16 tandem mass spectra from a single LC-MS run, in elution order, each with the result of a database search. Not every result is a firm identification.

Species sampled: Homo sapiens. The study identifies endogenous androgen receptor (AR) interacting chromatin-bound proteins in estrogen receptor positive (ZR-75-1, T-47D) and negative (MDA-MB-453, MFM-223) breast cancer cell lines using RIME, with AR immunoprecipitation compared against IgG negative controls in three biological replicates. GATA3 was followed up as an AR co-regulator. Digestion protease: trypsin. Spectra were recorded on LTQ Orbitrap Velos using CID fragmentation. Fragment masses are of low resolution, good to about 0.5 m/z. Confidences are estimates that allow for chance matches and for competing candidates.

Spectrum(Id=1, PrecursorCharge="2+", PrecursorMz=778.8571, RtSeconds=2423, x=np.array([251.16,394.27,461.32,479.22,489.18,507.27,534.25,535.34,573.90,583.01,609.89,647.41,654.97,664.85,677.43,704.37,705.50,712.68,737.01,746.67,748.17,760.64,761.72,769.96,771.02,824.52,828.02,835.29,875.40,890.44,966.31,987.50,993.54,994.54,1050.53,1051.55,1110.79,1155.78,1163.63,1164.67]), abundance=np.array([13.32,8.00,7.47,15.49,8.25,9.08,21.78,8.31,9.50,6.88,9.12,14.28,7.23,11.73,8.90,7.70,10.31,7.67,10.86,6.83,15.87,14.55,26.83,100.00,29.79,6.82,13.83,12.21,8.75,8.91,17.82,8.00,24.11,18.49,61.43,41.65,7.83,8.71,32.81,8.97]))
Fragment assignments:
769.96: parent-H2O++
1050.53: y11
1051.55: y11 iso1
1163.63: y12
993.54: y10
534.25: y5
994.54: y10 iso1
479.22: a4
647.41: y6
507.27: b4
1164.67: y12 iso1
535.34: y5 iso1
489.18: b4-H2O
394.27: b3
704.37: b7-H2O
654.97: y13-H2O++
Suggested sequence: DN(+0.98)YLGGTSTISDNAK [0.95]
Chemical formula: C64H101N17O28
Theoretical neutral mass: 1555.7002 Da
Intensity explained: 58%
Measured neutral mass: 1555.700 Da

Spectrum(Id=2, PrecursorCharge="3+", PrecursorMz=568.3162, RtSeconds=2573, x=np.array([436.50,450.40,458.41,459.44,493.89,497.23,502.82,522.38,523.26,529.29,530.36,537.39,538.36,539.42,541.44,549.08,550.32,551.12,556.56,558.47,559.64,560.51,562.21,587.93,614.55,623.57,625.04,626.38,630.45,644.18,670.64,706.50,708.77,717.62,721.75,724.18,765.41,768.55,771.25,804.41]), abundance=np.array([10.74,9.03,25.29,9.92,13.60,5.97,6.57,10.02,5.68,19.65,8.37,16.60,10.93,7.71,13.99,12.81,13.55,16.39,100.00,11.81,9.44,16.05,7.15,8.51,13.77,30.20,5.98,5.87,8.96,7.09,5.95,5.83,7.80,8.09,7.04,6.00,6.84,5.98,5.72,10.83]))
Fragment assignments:
623.57: b13++
458.41: y4
529.29: y5
537.39: b11++
614.55: b13-H2O++
493.89: b10++
804.41: y8
450.40: b9++ or y9-H2O++
630.45: y6
587.93: b12++
530.36: y5 iso1
717.62: y7
Suggested sequence: TLKAEN(+0.98)AGLSSTAGLLR [0.90]
Chemical formula: C72H127N21O26
Theoretical neutral mass: 1701.9261 Da
Intensity explained: 34%
Measured neutral mass: 1701.927 Da

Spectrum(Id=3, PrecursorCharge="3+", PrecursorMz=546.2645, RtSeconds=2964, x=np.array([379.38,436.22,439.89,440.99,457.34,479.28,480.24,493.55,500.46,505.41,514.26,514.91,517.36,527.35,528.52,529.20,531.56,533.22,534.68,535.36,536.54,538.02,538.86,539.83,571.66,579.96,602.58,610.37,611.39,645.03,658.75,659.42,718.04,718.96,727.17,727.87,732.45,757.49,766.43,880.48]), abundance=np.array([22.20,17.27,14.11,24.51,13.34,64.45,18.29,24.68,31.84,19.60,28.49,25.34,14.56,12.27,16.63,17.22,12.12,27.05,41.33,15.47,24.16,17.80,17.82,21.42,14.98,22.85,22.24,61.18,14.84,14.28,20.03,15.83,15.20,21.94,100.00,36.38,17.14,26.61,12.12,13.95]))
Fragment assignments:
727.17: y12++
479.28: y4
610.37: y5
514.26: b9++
757.49: y6
440.99: b8++
536.54: b5
579.96: b10++
379.38: y6++
480.24: y4 iso1
436.22: y7++
611.39: y5 iso1
880.48: b8
766.43: b7
Suggested sequence: AITHLN(+0.98)N(+0.98)NFMFGQK [0.80]; AITHLN(+0.98)NN(+0.98)FMFGQK [0.10]; AITHLNN(+0.98)N(+0.98)FMFGQK [0.05]
These differ only in where the modification sits.
Measured neutral mass: 1635.772 Da

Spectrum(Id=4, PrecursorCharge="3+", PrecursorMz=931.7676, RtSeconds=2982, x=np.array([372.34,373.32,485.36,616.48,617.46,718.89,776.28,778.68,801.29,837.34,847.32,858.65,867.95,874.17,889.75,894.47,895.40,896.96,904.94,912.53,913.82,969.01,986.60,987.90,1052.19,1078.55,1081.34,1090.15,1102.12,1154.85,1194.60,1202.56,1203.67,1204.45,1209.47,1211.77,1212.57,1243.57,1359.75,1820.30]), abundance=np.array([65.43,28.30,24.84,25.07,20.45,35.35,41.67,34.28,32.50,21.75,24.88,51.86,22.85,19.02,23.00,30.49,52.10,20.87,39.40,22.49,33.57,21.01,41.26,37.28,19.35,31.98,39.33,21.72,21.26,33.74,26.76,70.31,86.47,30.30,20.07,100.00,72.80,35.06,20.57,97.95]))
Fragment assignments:
1211.77: b24++
372.34: y4
858.65: y8 or y17++
776.28: b16++
986.60: y9
1243.57: y24++
1154.85: b23++
801.29: y16++
1078.55: b11
616.48: y6
485.36: y5
1359.75: y27-H2O++
Suggested sequence: GGPPGQFHDNAN(+0.98)GGQN(+0.98)GTVQEIMIPAGK [0.30]; GGPPGQ(+0.98)FHDNAN(+0.98)GGQNGTVQEIMIPAGK [0.15]; GGPPGQFHDN(+0.98)AN(+0.98)GGQNGTVQEIMIPAGK [0.10]; GGPPGQFHDNAN(+0.98)GGQ(+0.98)NGTVQEIMIPAGK [0.10]
These differ only in where the modification sits.
Measured neutral mass: 2792.281 Da

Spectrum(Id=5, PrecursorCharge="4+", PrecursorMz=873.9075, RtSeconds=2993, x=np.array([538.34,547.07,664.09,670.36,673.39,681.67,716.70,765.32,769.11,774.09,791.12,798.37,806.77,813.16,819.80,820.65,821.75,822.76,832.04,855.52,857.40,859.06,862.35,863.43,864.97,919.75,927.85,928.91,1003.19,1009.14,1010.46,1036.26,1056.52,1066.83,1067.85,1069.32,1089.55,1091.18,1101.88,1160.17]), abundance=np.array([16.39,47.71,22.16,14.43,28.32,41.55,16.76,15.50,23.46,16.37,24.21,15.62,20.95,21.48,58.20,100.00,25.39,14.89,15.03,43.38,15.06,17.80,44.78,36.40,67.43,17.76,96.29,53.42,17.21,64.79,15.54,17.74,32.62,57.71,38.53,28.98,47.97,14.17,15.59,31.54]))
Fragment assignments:
927.85: b15++ or y18++
1009.14: y19++
819.80: y16++
1066.83: y20++
547.07: y16+++
681.67: b11++
1056.52: y28+++ or b9-H2O
Suggested sequence: LNVFKNDQDTWDYTNPNLSGQGDPGSN(+0.98)PNKR [0.15]; LNVFKNDQDTWDYTNPNLSGQGDPGSNPN(+0.98)KR [0.10]; LNVFKNDQDTWDYTNPN(+0.98)LSGQGDPGSNPNKR [0.10]; LNVFKNDQDTWDYTNPNLSGQ(+0.98)GDPGSNPNKR [0.05]
These differ only in where the modification sits.
Measured neutral mass: 3491.601 Da

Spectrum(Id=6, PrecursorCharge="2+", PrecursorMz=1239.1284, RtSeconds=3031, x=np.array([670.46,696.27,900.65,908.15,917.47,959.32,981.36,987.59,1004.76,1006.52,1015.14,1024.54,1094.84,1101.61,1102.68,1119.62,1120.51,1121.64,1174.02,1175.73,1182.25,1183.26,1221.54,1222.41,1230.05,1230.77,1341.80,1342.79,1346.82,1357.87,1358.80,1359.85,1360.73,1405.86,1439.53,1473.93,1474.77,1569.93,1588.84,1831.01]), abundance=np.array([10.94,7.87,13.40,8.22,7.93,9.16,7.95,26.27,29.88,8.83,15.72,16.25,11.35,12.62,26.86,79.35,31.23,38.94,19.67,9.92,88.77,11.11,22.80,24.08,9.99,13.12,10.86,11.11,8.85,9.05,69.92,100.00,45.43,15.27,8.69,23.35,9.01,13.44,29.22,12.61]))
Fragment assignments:
1119.62: b10
1358.80: y13
1120.51: b10 iso1
1004.76: b9
1588.84: y15
987.59: b9-NH3
1473.93: y14
1101.61: b10-H2O
1342.79: y13-NH3 iso1
1341.80: y13-NH3
1230.05: parent-H2O++
959.32: y18++
1474.77: y14 iso1
Suggested sequence: N(+0.98)GFIQSLKDDPSQSTNVLGEAKK [0.40]; NGFIQ(+0.98)SLKDDPSQSTNVLGEAKK [0.15]
These differ only in where the modification sits.
Measured neutral mass: 2476.242 Da

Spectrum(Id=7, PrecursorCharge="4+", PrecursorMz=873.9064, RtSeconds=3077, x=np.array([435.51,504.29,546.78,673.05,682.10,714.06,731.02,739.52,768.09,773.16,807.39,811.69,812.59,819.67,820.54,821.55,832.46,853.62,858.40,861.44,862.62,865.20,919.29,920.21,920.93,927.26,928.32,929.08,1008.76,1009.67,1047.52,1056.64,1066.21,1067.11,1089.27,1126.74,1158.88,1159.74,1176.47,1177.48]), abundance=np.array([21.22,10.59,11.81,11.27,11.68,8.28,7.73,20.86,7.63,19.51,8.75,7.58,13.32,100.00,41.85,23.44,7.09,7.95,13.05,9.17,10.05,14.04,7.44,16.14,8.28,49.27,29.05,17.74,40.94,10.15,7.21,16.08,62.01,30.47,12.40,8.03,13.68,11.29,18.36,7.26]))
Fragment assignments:
819.67: y16++
1066.21: y20++
927.26: y18++
1008.76: y19++
435.51: y8++
739.52: b12++
773.16: y21+++
1176.47: b10
546.78: y16+++
682.10: b11++
673.05: y19+++ or b11-H2O++
714.06: y14++
919.29: b15-H2O++
1177.48: b10 iso1
1047.52: a9
832.46: b7
Suggested sequence: LN(+0.98)VFKNDQDTWDYTNPNLSGQGDPGSNPNKR [0.35]; LNVFKN(+0.98)DQDTWDYTNPNLSGQGDPGSNPNKR [0.35]; LNVFKNDQ(+0.98)DTWDYTNPNLSGQGDPGSNPNKR [0.05]
These differ only in where the modification sits.
Measured neutral mass: 3491.596 Da

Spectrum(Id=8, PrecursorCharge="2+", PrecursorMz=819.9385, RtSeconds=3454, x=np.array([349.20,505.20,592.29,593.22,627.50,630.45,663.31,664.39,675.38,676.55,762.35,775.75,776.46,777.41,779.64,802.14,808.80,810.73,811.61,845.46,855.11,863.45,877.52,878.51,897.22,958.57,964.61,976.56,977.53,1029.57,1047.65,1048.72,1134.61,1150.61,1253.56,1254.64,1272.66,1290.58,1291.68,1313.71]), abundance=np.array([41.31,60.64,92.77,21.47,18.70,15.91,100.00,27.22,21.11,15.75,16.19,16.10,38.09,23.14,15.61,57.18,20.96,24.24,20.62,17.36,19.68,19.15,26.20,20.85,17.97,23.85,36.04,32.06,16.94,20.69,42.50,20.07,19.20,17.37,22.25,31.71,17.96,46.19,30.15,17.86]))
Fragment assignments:
663.31: y8
592.29: y7
1290.58: b12
1047.65: b9
349.20: y4
776.46: y15++
976.56: b8
1291.68: b12 iso1
664.39: y8 iso1
877.52: y10
958.57: b8-H2O
593.22: y7 iso1
1029.57: b9-H2O
1048.72: b9 iso1
1272.66: b12-H2O
977.53: b8 iso1
762.35: b6
Suggested sequence: SLLERYLTAATASVGS [0.70]; SLLERYTLAATASVGS [0.05]
These differ by one swap of neighbours.
Measured neutral mass: 1637.862 Da

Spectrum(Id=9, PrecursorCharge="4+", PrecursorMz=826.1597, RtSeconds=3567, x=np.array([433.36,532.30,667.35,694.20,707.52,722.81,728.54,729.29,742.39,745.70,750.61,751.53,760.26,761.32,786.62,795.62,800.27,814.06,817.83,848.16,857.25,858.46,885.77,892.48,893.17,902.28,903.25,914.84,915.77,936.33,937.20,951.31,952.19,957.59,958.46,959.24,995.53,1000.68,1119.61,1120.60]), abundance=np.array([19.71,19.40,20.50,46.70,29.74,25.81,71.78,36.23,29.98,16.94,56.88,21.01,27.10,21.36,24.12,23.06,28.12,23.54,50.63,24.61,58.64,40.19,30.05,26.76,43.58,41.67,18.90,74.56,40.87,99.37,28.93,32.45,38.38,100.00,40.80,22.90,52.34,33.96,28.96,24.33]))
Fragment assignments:
936.33: y18++
914.84: y26+++
728.54: y21+++
857.25: y16++
750.61: y14++
902.28: b17++
885.77: y25+++
742.39: y7-H2O
1119.61: b10
800.27: y15++
760.26: y7
892.48: y17++
1120.60: b10 iso1
786.62: b15-H2O++
795.62: b15++
667.35: y19+++
433.36: b4
Suggested sequence: N(+0.98)GFIQSLKDDPSQSANVLGEAQKLN(+0.98)DSQAPK [0.40]; N(+0.98)GFIQSLKDDPSQSANVLGEAQKLNDSQ(+0.98)APK [0.20]; N(+0.98)GFIQSLKDDPSQSANVLGEAQ(+0.98)KLNDSQAPK [0.15]
These differ only in where the modification sits.
Measured neutral mass: 3300.610 Da

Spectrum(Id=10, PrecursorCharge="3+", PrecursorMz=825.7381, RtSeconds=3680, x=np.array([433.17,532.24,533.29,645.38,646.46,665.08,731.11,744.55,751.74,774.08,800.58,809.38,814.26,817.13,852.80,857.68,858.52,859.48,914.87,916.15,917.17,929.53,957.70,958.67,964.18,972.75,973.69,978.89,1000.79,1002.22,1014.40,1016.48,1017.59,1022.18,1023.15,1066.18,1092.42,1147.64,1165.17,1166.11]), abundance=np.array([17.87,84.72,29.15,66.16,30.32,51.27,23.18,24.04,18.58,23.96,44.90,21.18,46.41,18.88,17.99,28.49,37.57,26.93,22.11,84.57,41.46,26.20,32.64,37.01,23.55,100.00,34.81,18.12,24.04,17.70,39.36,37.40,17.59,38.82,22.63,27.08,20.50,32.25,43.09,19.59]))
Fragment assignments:
1165.17: b27++
858.52: y18++
964.18: b23-H2O++
Suggested sequence: AKSGGCGAGAGVGGGN(+0.98)GALTWVN(+0.98)NAAKK [0.15]; AKSGGCGAGAGVGGGNGALTWVN(+0.98)N(+0.98)AAKK [0.15]; AKSGGCGAGAGVGGGN(+0.98)GALTWVNN(+0.98)AAKK [0.10]
These differ only in where the modification sits.
Measured neutral mass: 2474.192 Da

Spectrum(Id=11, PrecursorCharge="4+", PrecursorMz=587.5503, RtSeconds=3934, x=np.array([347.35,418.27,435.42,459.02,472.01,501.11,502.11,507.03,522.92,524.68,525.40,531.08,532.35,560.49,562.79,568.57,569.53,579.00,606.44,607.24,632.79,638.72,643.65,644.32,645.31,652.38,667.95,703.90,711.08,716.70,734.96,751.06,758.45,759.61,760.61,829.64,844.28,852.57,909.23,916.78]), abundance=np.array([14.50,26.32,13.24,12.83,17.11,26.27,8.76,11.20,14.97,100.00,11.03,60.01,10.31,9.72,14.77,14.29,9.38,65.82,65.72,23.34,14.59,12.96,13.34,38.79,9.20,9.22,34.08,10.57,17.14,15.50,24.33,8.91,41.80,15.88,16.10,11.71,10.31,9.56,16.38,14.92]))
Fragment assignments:
531.08: y5
758.45: y7
644.32: y6
418.27: y4
909.23: b17++
759.61: y7 iso1
716.70: b13++
522.92: y10++
347.35: y3
459.02: y9++
829.64: y8
560.49: b10++
852.57: b16++
652.38: b12++
645.31: y6 iso1
751.06: b14-H2O++
Suggested sequence: N(+0.98)GFIQSLKDDPSQSANLLAEAK [0.70]; NGFIQSLKDDPSQ(+0.98)SANLLAEAK [0.05]; NGFIQ(+0.98)SLKDDPSQSANLLAEAK [0.05]
These differ only in where the modification sits.
Measured neutral mass: 2346.172 Da

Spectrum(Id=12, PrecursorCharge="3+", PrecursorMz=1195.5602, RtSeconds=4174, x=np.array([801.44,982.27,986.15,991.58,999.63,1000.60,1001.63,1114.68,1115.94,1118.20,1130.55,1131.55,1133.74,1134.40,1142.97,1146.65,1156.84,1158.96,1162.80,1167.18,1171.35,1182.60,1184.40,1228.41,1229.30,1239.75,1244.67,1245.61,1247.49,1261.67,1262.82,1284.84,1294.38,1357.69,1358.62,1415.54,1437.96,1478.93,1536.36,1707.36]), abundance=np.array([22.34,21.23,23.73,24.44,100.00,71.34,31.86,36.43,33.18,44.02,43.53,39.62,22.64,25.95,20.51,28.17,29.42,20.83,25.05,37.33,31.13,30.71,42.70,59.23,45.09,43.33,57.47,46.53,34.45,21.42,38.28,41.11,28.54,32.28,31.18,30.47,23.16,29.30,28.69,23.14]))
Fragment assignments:
999.63: y8
1000.60: y8 iso1
1228.41: b21++
1244.67: y10
1245.61: y10 iso1
1130.55: y9
1114.68: b19++
1357.69: y11
1358.62: y11 iso1
1171.35: b20++
1415.54: y23++
1536.36: y25++
1146.65: b10
1162.80: y19++
1133.74: y28+++
1261.67: b11
982.27: y16-H2O++
Suggested sequence: ADAQQNKFN(+0.98)KDQQSAFYEILNMPNLNEEQR [0.15]; ADAQQNKFNKDQQ(+0.98)SAFYEILNMPNLNEEQR [0.15]; ADAQQN(+0.98)KFNKDQQSAFYEILNMPNLNEEQR [0.15]; ADAQQNKFNKDQ(+0.98)QSAFYEILNMPNLNEEQR [0.10]
These differ only in where the modification sits.
Measured neutral mass: 3583.659 Da

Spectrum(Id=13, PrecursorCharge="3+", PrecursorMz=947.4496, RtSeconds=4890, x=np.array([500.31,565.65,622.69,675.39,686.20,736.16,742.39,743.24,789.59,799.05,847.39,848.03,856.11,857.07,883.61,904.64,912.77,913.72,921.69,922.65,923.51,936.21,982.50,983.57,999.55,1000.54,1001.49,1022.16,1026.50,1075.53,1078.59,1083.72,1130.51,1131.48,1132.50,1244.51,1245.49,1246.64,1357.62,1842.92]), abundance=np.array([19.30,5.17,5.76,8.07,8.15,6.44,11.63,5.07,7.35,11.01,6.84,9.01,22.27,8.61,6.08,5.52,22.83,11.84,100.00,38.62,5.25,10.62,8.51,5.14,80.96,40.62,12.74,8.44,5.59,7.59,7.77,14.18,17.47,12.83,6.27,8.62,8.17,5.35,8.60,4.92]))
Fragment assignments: nothing assigned
Suggested sequence: none found
Measured neutral mass: 2839.327 Da

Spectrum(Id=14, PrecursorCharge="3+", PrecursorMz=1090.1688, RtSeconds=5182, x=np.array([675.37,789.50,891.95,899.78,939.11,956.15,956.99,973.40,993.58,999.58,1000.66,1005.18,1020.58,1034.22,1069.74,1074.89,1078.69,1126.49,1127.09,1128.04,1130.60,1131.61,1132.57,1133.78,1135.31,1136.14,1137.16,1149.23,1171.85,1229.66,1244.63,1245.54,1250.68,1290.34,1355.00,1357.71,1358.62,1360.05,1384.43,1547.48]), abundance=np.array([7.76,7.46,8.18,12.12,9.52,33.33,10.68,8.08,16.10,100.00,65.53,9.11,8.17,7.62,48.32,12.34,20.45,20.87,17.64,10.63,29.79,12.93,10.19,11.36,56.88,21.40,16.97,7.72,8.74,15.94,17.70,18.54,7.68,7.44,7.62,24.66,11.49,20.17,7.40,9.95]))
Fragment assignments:
999.58: b8
1135.31: y19++
1130.60: b18++
1245.54: b20++
Suggested sequence: DVDFMYVELIQRCKQMFLTQ(+0.98)TDTGDDR [0.20]; DVDFMYVELIQ(+0.98)RCKQMFLTQTDTGDDR [0.10]; DVDFMYVELIQRCKQ(+0.98)MFLTQTDTGDDR [0.10]
These differ only in where the modification sits.
Measured neutral mass: 3267.485 Da

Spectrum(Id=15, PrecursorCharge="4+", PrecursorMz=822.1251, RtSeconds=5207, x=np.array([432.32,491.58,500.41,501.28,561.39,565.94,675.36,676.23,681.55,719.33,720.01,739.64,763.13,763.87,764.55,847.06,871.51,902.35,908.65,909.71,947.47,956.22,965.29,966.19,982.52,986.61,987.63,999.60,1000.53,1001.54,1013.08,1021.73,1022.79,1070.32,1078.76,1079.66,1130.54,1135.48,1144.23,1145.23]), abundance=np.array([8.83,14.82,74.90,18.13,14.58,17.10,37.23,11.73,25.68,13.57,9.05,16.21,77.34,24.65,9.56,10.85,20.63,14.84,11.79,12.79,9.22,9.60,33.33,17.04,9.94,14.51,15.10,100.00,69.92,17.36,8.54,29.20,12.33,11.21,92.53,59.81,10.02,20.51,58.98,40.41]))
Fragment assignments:
999.60: y8
1078.76: b18++
500.41: y8++
1000.53: y8 iso1
1144.23: b19++
675.36: y5
965.29: b16++
1021.73: b17++
565.94: y9++
902.35: y7
561.39: y4
908.65: b15++
1130.54: y9
432.32: y3
Suggested sequence: ADNNFNKEQQ(+0.98)N(+0.98)AFYEILNMPNLNEEQR [0.10]; ADNNFNKEQ(+0.98)QN(+0.98)AFYEILNMPNLNEEQR [0.10]; ADN(+0.98)NFNKEQQN(+0.98)AFYEILNMPNLNEEQR [0.05]; ADNN(+0.98)FNKEQQN(+0.98)AFYEILNMPNLNEEQR [0.05]
These differ only in where the modification sits.
Measured neutral mass: 3284.471 Da

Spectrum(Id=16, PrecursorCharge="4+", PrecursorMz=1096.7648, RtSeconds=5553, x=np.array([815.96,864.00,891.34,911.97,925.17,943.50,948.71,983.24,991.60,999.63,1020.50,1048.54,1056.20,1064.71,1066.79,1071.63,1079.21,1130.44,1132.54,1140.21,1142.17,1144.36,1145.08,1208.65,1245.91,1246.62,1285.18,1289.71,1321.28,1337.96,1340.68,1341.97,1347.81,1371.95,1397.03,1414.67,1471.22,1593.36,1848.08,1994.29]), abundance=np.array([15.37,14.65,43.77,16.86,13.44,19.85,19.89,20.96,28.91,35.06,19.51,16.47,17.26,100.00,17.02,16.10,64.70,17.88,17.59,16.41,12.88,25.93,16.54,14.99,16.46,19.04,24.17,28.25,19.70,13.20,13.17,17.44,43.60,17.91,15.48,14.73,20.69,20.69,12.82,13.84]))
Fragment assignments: nothing assigned
Suggested sequence: no reliable match
Measured neutral mass: 4383.030 Da